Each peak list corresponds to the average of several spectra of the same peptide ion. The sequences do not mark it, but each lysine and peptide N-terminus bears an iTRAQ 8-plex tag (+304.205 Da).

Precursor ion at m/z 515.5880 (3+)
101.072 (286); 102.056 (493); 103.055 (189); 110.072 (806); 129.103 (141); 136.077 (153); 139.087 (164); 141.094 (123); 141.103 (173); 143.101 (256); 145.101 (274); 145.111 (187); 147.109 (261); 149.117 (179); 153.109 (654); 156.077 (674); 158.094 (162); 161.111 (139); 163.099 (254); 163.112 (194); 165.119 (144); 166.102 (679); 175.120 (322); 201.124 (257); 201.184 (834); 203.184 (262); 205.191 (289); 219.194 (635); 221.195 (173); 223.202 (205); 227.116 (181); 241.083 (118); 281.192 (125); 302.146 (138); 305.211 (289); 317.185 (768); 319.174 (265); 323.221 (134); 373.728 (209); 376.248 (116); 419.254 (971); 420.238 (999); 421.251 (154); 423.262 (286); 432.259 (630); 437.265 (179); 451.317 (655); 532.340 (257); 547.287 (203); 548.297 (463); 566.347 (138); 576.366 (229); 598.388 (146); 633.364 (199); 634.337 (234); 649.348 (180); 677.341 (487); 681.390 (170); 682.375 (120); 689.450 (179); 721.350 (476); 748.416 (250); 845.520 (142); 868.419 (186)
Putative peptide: DQEFSSDLGSR
Estimated confidence: 0.99
Other possibilities: none close
Calculated mass: 1543.7421 Da
Intensity explained: 28%
Bonds covered: 8 of 10
Organism: Escherichia coli
Fragment ions:
imm Q	101.072
imm E	102.056
y1-NH3	158.094
y1	175.120
y3-NH3	302.146
tag ion	305.211
y3	319.174
b1	420.238
y4	432.259
y5	547.287
b2	548.297
a3	649.348
b3	677.341
y7	721.350
y8	868.419

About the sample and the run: Sample from Escherichia coli. Fragmentation was done with HCD.